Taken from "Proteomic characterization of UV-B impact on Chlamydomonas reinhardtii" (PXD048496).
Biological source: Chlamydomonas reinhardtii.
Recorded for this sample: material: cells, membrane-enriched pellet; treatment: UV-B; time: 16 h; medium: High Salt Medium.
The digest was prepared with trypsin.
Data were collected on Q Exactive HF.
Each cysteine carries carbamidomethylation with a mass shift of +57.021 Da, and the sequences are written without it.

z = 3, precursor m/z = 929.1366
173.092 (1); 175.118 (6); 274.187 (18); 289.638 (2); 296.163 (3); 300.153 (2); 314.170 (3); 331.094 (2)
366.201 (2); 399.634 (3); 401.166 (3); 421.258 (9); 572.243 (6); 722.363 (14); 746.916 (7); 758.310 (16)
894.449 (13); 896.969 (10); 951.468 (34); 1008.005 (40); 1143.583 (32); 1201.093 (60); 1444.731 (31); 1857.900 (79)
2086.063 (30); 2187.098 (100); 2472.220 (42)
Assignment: EALADVTAINKTDLASPETQEQERR
Conf.: 90%
Mods: none
Elemental formula: C115H193N35O45
Precursor mass error: -0.4 ppm
Protein match: PB1 domain-containing protein (CHLRE_10g430501v5, A0A2K3D9U2)
Protein positions: 118-142
Species: Chlamydomonas reinhardtii
Order taken from the database: E1-L3, K11-D13, L14-R24
Fragment assignments: {"y19": 2187.10, "y21 2+": 1201.09, "y22": 2472.22, "y17 2+": 1008.01, "y16 2+": 951.47, "y20 2+": 1143.58, "y18": 2086.06, "y12 2+": 722.36, "y15 2+": 894.45, "y1": 175.12, "b3": 314.17, "b3-H2O": 296.16, "int(LAD)": 300.15, "a2": 173.09}